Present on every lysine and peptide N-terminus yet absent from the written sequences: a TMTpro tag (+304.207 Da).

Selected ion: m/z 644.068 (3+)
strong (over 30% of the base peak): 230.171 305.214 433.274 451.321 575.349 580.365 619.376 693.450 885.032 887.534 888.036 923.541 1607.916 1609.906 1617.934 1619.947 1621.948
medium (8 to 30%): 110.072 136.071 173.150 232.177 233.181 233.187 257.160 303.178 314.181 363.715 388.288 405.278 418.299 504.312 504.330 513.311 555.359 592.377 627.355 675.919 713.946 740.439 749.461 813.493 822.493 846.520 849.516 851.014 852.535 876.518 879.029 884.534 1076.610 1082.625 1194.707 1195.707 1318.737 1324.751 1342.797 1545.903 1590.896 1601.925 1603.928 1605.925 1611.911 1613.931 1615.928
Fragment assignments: 451.321 -> y1, 580.365 -> y2, 693.450 -> y3, 822.493 -> y4, 923.541 -> y5, 713.946 -> y7^2+, 749.461 -> y8^2+, 433.274 -> b1, 504.312 -> b2, 575.349 -> b3, 504.330 -> b4^2+, 619.376 -> b6^2+, 675.919 -> b7^2+, 740.439 -> b8^2+, 405.278 -> a1, 305.214 -> cleaved tag
Hits:
1. QAAKTEIEK 0.99
Mods: only the fixed ones
Monoisotopic mass: 1929.1717 Da
Intensity explained: 32%
Backbone bonds with an ion: 8 of 8
Observed mass: 1929.182 Da

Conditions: The sample is from Mus musculus. Sample conditions: material: heart tissue; fraction: 40. The proteins underwent trypsin digestion. The instrument was Q Exactive HF, and the fragmentation method was HCD.